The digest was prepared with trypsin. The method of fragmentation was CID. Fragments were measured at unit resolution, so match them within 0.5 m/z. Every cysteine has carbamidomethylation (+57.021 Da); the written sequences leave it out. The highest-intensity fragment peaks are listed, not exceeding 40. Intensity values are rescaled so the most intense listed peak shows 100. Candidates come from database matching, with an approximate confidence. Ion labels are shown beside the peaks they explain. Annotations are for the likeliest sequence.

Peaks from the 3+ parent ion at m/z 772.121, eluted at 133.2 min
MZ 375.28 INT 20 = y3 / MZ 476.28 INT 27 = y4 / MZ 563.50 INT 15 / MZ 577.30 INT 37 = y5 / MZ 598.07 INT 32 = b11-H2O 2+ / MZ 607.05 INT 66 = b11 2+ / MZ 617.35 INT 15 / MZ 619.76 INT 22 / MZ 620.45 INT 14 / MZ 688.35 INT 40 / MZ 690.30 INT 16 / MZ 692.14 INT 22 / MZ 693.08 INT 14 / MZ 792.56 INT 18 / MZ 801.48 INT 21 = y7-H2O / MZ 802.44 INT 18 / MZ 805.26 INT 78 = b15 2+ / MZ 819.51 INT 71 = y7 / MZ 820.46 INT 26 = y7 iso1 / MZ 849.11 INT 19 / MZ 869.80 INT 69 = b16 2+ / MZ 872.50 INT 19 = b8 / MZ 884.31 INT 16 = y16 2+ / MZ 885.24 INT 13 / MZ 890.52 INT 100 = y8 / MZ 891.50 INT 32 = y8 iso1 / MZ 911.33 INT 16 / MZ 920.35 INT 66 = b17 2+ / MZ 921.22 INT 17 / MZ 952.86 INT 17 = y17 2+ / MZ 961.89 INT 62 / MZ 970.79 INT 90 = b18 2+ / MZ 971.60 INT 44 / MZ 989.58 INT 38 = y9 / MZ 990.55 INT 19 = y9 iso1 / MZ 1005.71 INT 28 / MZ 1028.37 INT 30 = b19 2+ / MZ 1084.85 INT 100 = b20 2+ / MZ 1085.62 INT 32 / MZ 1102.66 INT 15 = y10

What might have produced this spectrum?
1. SPLIHPLNVLQLVALETTDIK (99%)